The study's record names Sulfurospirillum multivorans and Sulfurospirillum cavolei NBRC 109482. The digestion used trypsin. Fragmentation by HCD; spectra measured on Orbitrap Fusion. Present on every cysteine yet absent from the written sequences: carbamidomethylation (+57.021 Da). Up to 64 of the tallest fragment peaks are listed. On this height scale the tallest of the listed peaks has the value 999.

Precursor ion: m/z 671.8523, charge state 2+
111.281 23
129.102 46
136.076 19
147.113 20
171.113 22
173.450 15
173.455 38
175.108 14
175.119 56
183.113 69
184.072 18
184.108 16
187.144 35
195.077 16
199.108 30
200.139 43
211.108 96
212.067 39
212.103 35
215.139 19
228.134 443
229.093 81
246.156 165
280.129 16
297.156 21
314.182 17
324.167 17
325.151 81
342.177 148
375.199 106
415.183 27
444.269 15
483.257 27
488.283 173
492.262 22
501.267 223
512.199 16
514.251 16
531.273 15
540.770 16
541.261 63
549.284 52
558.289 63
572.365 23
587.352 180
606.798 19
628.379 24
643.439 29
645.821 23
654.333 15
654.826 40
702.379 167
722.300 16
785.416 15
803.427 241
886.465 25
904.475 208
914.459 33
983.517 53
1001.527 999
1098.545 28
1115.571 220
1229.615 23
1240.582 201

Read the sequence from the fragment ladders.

Neutral mass 1341.690 Da (precursor m/z 671.8523, 2+).

The y-ion series, read from the C-terminus, with a start of 19.018 (water plus a proton):
y1 175.119: +156.101 = R
y2 246.156: +71.037 = A
y3 375.199: +129.043 = E
y4 488.283: +113.084 = L/I
y5 587.352: +99.069 = V
y6 702.379: +115.027 = D
y7 803.427: +101.048 = T
y8 904.475: +101.048 = T
y9 1001.527: +97.052 = P
y10 1115.571: +114.044 = N
y11 1229.615: +114.044 = N
Whole peptide (MH+) minus the last y ion: 113.08 = L/I

In the b series, reading runs from the N-terminus and begins at a proton (1.007):
b2 228.134: +227.127 = maybe A + R, or L/I + N, or Q + V; order not shown
b3 342.177: +114.043 = N

The spectrum is assigned to LNNPTTDVLEAR, calculated mass 1341.689 Da. Caveat: nothing in these steps tells L from I.

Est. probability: 0.99
Assigned peaks:
y9 1001.53
b2 228.13
y7 803.43
y9^2 501.27
y10 1115.57
y8 904.48
y5 587.35
y4 488.28
y6 702.38
y2 246.16
b3 342.18
y3 375.20
b2-NH3 211.11
int. NN 229.09
b3-NH3 325.15
y10^2 558.29
y1 175.12
y9-H2O 983.52
y10-H2O^2 549.28
a2 200.14
int. NP 212.10
int. PT 199.11
y10-NH3 1098.55
int. PTTD 415.18
y8-H2O 886.47
y11 1229.62
int. PT-CO 171.11
y9-H2O^2 492.26
y11-NH3^2 606.80
a3 314.18
b3-H2O 324.17
int. NP-CO 184.11
int. PTTDV 514.25
y7-H2O 785.42